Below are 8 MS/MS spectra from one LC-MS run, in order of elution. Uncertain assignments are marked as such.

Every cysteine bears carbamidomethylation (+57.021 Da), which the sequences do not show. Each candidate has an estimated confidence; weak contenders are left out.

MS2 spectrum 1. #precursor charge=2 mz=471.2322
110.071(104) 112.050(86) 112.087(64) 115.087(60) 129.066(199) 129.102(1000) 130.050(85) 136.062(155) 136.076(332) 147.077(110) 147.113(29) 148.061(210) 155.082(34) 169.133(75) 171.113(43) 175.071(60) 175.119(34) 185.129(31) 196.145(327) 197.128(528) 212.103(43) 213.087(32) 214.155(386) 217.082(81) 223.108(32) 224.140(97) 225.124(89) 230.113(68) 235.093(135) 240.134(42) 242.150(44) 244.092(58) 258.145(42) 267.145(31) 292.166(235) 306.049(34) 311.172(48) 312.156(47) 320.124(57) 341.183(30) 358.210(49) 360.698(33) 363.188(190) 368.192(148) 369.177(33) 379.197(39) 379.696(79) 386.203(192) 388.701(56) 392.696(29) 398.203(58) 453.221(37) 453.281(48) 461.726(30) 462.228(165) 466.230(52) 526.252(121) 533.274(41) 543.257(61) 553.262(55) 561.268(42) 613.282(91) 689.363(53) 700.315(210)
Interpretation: QISSYKSE
P(correct): 99%
Ion assignments: 130.050 (y1-H2O) | 136.076 (immonium Y) | 148.061 (y1) | 214.155 (a2) | 217.082 (y2-H2O) | 224.140 (b2-H2O) | 225.124 (b2-NH3) | 235.093 (y2) | 242.150 (b2) | 311.172 (b3-H2O) | 312.156 (b3-NH3) | 363.188 (y3) | 379.197 (int SYK) | 388.701 (b7-H2O^2) | 398.203 (b4-H2O) | 462.228 (precursor-H2O^2) | 466.230 (int SSYK) | 526.252 (y4) | 561.268 (b5-H2O) | 613.282 (y5) | 689.363 (b6-H2O) | 700.315 (y6)

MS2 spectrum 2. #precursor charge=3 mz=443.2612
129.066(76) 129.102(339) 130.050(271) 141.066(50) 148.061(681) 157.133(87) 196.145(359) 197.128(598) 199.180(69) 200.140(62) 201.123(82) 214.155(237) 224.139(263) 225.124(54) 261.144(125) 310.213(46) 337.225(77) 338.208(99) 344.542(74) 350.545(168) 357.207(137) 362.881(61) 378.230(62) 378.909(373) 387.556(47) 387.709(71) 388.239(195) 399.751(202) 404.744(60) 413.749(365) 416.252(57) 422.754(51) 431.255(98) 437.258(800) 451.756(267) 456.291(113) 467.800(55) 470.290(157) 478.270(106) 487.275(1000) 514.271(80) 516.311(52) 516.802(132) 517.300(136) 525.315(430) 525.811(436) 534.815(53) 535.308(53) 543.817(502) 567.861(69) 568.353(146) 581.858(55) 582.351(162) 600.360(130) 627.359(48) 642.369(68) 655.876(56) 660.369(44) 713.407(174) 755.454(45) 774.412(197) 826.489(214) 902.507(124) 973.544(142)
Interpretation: QLIAKNRKDIE
P(correct): 99%
Ion assignments: 130.050 (y1-H2O) | 148.061 (y1) | 200.140 (int AK) | 214.155 (a2) | 224.139 (b2-H2O) | 225.124 (b2-NH3) | 261.144 (y2) | 337.225 (b3-H2O) | 338.208 (b3-NH3) | 362.881 (y9^3) | 387.709 (y6^2) | 437.258 (precursor-H2O^3) | 451.756 (y7^2) | 467.800 (b8-H2O^2) | 478.270 (y8-H2O^2) | 487.275 (y8^2) | 514.271 (int NRKD) | 525.315 (b9-H2O^2) | 525.811 (b9-NH3^2) | 534.815 (y9-H2O^2) | 535.308 (y9-NH3^2) | 543.817 (y9^2) | 581.858 (b10-H2O^2) | 582.351 (b10-NH3^2) | 600.360 (y10^2) | 660.369 (y5) | 774.412 (y6) | 902.507 (y7) | 973.544 (y8)

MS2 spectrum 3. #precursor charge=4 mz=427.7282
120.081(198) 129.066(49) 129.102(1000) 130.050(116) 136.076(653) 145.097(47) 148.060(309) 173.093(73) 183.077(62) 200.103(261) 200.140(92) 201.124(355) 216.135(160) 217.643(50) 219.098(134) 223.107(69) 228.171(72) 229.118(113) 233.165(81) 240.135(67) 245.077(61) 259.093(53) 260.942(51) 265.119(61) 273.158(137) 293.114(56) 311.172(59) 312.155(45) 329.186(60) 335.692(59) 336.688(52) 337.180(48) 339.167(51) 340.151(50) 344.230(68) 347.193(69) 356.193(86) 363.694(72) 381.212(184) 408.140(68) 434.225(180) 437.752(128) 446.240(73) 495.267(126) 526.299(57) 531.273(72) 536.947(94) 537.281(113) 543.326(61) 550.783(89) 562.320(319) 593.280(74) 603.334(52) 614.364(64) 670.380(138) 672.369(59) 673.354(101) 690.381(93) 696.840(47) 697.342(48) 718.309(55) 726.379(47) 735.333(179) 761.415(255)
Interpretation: VKAQYEDIAQKSKAE
P(correct): 99%
Ion assignments: 130.050 (y1-H2O) | 136.076 (immonium Y) | 148.060 (y1) | 200.103 (int AQ) | 200.140 (int KA) | 201.124 (int DI-CO) | 216.135 (int KS) | 219.098 (y2) | 228.171 (b2) | 229.118 (int DI) | 245.077 (int ED) | 265.119 (int YE-CO) | 293.114 (int YE) | 329.186 (y3-H2O) | 336.688 (y6-H2O^2) | 337.180 (y6-NH3^2) | 344.230 (int KSK) | 347.193 (y3) | 381.212 (y7^2) | 408.140 (int YED) | 434.225 (y4) | 437.752 (y8^2) | 495.267 (y9^2) | 536.947 (y14^3) | 537.281 (y14^3 isotope) | 550.783 (y10-H2O^2) | 562.320 (y5) | 672.369 (y6-H2O) | 673.354 (y6-NH3) | 690.381 (y6) | 696.840 (y12-NH3^2) | 697.342 (y12-NH3^2 isotope) | 761.415 (y7)

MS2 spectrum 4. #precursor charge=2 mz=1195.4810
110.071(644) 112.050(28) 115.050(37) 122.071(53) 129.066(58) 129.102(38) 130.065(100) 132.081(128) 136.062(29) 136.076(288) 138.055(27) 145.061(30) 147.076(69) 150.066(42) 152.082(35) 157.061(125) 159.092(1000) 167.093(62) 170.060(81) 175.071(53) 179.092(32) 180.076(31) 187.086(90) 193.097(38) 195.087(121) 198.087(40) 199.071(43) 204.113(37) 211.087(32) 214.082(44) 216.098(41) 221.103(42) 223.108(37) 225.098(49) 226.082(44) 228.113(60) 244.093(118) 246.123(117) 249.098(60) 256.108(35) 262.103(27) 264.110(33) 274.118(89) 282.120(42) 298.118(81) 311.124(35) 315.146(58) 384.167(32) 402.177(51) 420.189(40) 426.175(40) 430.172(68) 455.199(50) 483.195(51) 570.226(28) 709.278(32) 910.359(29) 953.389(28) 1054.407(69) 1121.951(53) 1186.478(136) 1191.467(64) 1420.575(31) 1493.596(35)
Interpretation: SSSWQSSGYTQHGSGSGHSSSYE
P(correct): 90%
Ion assignments: 110.071 (immonium H) | 136.076 (immonium Y) | 145.061 (int SG) | 147.076 (a2) | 157.061 (b2-H2O) | 159.092 (immonium W) | 167.093 (int HG-CO) | 175.071 (b2) | 195.087 (int HG) | 198.087 (int QS-H2O) | 216.098 (int QS) | 225.098 (int HS) | 244.093 (b3-H2O) | 246.123 (int SW-CO) | 256.108 (int SW-H2O) | 262.103 (b3) | 264.110 (int HGS-H2O) | 274.118 (int SW) | 282.120 (int HGS) | 311.124 (y2) | 315.146 (int WQ) | 384.167 (int SWQ-H2O) | 402.177 (int SWQ) | 430.172 (b4-H2O) | 709.278 (y6) | 910.359 (y9) | 953.389 (b19^2) | 1054.407 (y11) | 1121.951 (b22^2) | 1186.478 (precursor-H2O^2) | 1191.467 (y12) | 1420.575 (y14)

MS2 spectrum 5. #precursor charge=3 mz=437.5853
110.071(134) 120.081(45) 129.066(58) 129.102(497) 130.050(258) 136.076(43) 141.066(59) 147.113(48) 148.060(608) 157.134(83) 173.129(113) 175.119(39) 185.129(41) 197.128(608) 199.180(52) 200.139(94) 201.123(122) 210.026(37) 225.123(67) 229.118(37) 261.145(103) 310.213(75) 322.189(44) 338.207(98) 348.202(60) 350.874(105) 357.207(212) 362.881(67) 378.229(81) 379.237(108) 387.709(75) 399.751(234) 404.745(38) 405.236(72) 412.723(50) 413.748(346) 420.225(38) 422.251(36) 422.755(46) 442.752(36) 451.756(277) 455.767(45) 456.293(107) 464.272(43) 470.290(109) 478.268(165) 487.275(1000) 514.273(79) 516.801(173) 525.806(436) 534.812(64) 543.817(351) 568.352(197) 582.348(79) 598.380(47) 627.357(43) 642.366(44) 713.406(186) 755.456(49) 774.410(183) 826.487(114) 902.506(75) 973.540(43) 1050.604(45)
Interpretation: (pyro)-QLIAKNRKDIE
P(correct): 99%
Ion assignments: 130.050 (y1-H2O) | 148.060 (y1) | 157.134 (int IA-CO) | 185.129 (int IA) | 197.128 (a2) | 200.139 (int AK) | 201.123 (int DI-CO) | 225.123 (b2) | 229.118 (int DI) | 261.145 (y2) | 310.213 (a3) | 338.207 (b3) | 362.881 (y9^3) | 387.709 (y6^2) | 442.752 (y7-H2O^2) | 451.756 (y7^2) | 478.268 (y8-H2O^2) | 487.275 (y8^2) | 514.273 (int NRKD) | 516.801 (b9-H2O^2) | 525.806 (b9^2) | 534.812 (y9-H2O^2) | 543.817 (y9^2) | 582.348 (b10^2) | 774.410 (y6) | 902.506 (y7) | 973.540 (y8) | 1050.604 (b9)

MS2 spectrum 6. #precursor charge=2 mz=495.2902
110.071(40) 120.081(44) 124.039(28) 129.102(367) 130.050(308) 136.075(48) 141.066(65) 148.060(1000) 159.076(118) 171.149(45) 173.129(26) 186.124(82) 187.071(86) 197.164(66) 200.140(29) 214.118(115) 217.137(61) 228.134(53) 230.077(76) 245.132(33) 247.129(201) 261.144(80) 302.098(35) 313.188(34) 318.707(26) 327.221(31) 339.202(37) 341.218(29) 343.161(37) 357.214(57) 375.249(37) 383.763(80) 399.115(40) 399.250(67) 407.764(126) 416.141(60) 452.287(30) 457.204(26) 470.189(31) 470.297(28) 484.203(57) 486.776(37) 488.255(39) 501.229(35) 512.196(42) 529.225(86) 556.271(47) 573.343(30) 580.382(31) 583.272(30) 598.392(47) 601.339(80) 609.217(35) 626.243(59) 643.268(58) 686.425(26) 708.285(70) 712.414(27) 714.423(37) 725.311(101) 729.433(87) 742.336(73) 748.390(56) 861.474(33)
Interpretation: KIDKLMIE
P(correct): 98%
Ion assignments: 130.050 (y1-H2O) | 148.060 (y1) | 261.144 (y2) | 339.202 (b3-H2O) | 357.214 (b3) | 470.297 (int IDKL) | 486.776 (precursor-NH3^2) | 488.255 (int DKLM) | 580.382 (b5-H2O) | 598.392 (b5) | 729.433 (b6) | 748.390 (y6) | 861.474 (y7)

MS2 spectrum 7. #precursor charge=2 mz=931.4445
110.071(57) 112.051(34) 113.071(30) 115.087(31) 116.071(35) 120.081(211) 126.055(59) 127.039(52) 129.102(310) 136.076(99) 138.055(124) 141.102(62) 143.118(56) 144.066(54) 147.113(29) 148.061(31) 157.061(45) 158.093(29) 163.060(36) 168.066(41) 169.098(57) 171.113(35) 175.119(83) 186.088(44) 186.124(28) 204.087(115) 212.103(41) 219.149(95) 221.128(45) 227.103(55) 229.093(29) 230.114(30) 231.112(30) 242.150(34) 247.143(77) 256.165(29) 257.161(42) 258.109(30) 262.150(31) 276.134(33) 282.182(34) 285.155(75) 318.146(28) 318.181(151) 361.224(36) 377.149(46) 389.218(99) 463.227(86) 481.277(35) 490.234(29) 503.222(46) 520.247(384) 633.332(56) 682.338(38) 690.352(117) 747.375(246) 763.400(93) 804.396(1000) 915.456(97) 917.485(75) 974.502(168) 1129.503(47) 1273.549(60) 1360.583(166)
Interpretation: no confident match

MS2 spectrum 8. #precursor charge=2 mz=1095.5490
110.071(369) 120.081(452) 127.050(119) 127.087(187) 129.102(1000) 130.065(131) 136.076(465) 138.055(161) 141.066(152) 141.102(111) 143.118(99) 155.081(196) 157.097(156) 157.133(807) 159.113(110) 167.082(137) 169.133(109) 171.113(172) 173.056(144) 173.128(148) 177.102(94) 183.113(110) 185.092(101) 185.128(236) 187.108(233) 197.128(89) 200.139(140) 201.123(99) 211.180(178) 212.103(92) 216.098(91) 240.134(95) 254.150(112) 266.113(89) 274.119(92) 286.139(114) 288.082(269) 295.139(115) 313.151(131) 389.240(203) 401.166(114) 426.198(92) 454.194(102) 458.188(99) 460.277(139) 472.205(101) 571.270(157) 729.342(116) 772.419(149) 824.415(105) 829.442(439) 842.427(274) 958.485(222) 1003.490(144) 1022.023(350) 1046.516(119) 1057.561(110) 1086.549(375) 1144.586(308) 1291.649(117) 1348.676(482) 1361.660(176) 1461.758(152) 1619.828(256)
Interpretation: AIGDDVGTLGFSVEGPSQAKIE
P(correct): 99%
Ion assignments: 120.081 (immonium F) | 127.087 (int GP-CO) | 129.102 (int VG-CO) | 143.118 (int IG-CO) | 155.081 (int GP) | 157.097 (int VG) | 157.133 (a2) | 159.113 (int SV-CO) | 167.082 (int PS-H2O) | 171.113 (int IG) | 173.056 (int GD) | 185.092 (int PS) | 185.128 (b2) | 187.108 (int SV) | 200.139 (int AK) | 216.098 (int SQ) | 286.139 (int IGD) | 288.082 (int GDD) | 295.139 (int PSQ-H2O) | 313.151 (int PSQ) | 389.240 (y3) | 401.166 (int IGDD) | 454.194 (b5-H2O) | 460.277 (y4) | 472.205 (b5) | 571.270 (b6) | 729.342 (b8) | 772.419 (y7) | 824.415 (b9-H2O) | 829.442 (y8) | 842.427 (b9) | 958.485 (y9) | 1003.490 (y20^2) | 1022.023 (b21^2) | 1046.516 (b11) | 1057.561 (y10) | 1086.549 (precursor-H2O^2) | 1144.586 (y11) | 1291.649 (y12) | 1348.676 (y13) | 1361.660 (b14) | 1461.758 (y14) | 1619.828 (y16)

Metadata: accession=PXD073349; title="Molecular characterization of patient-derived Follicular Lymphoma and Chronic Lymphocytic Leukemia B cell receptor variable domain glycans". The analysed material came from Homo sapiens. The study characterises N-glycans occupying variable domain glycosylation sites of B cell receptors from patient-derived follicular lymphoma tumours, with chronic lymphocytic leukemia B cell clones as comparators. Immunoglobulins (IgG and IgM BCRs) were separated on gels and bands were digested and analysed by glycopeptide LC-MS; molecular dynamics relates glycan processing to site accessibility. The sample: material: B cell receptor immunoglobulin (gel band); isotype: IgM. Protease for the digest: Glu-C. Instrument | Orbitrap Exploris 480.